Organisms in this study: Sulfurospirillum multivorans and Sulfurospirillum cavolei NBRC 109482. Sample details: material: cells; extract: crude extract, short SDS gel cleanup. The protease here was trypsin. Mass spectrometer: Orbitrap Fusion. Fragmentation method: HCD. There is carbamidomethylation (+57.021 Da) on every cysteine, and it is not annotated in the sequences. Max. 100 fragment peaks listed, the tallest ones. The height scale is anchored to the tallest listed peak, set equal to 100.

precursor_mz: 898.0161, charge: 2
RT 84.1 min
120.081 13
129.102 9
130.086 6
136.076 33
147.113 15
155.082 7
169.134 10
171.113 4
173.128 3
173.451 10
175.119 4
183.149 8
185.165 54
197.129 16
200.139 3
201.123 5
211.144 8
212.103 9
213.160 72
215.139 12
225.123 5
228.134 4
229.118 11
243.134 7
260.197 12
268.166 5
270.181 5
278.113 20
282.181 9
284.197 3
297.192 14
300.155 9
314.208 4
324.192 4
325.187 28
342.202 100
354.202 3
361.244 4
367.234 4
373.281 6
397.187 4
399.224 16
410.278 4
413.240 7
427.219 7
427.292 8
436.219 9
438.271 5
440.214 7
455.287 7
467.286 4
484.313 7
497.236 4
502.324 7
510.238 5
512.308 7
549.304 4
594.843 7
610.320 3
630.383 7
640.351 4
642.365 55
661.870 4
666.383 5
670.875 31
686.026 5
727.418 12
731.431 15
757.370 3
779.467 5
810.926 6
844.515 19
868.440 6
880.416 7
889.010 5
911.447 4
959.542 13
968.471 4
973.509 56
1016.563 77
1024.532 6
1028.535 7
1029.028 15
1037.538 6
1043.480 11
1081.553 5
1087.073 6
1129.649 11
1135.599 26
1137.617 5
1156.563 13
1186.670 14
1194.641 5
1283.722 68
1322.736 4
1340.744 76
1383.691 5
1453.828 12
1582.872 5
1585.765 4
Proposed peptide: LVEIGPGLGDLTQELLK - confident, 99%
Molecular formula: C81H139N19O26
Error: +2.1 ppm
Intensity explained: 68%
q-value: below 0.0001
Organism: Sulfurospirillum multivorans
Precursor neutral mass: 1794.018 Da
What each peak is:
| m/z | ion |
|---|---|
| 147.113 | y1 |
| 260.197 | y2 |
| 373.281 | y3 |
| 502.324 | y4 |
| 630.383 | y5 |
| 731.431 | y6 |
| 844.515 | y7 |
| 959.542 | y8 |
| 1016.563 | y9 |
| 1129.649 | y10 |
| 1186.670 | y11 |
| 1283.722 | y12 |
| 642.365 | y12++ |
| 1340.744 | y13 |
| 670.875 | y13++ |
| 1453.828 | y14 |
| 727.418 | y14++ |
| 1582.872 | y15 |
| 213.160 | b2 |
| 342.202 | b3 |
| 455.287 | b4 |
| 512.308 | b5 |
| 666.383 | b7 |
| 779.467 | b8 |
| 129.102 | y1-H2O |
| 130.086 | y1-NH3 |
| 484.313 | y4-H2O |
| 1322.736 | y13-H2O |
| 661.870 | y13-H2O++ |
| 324.192 | b3-H2O |
| 185.165 | a2 |
| 314.208 | a3 |
| 427.292 | a4 |
| 889.010 | prec-H2O++ |
| 155.082 | internal GP |
| 171.113 | internal IG |
| 197.129 | internal LT-H2O |
| 201.123 | internal VE-CO |
| 212.103 | internal GPG |
| 215.139 | internal LT |
| 225.123 | internal EI-H2O |
| 228.134 | internal GLG |
| 229.118 | internal VE |
| 243.134 | internal EI |
| 268.166 | internal IGP |
| 300.155 | internal EIG |
| 325.187 | internal IGPG |
| 399.224 | internal VEIG |
| 440.214 | internal PGLGD |